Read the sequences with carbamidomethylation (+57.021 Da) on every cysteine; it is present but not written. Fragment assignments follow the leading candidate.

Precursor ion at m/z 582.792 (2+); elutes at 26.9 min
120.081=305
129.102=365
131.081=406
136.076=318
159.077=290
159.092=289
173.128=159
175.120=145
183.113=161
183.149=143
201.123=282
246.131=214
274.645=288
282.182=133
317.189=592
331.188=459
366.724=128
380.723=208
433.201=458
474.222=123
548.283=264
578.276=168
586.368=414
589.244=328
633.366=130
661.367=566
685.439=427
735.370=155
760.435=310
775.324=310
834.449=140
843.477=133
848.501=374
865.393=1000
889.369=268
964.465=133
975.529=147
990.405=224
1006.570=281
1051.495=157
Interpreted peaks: 865.393: y7, 433.201: y7^2, 964.465: y8, 1051.495: y9, 201.123: b2, 129.102: y1-H2O, 474.222: y8-NH3^2, 183.113: b2-H2O, 282.182: b3-H2O, 173.128: a2, 136.076: immonium Y
Rank 1: ISVPEDVYDK
Match confidence: 90%
Modified residues: none; Share of listed intensity explained: 29%; Cleavages seen: 3 of 9; Source protein: Acetyl-CoA carboxylase 2 (ACACB, O00763); Protein's organism: Homo sapiens; Neutral mass: 1163.569 Da; Order not shown by the fragments: P4-K10

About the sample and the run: Taxon: Homo sapiens. Recorded for this sample: material: cell lysate affinity pull-down. Digestion of the proteins employed trypsin. These are HCD spectra acquired on Q Exactive Plus.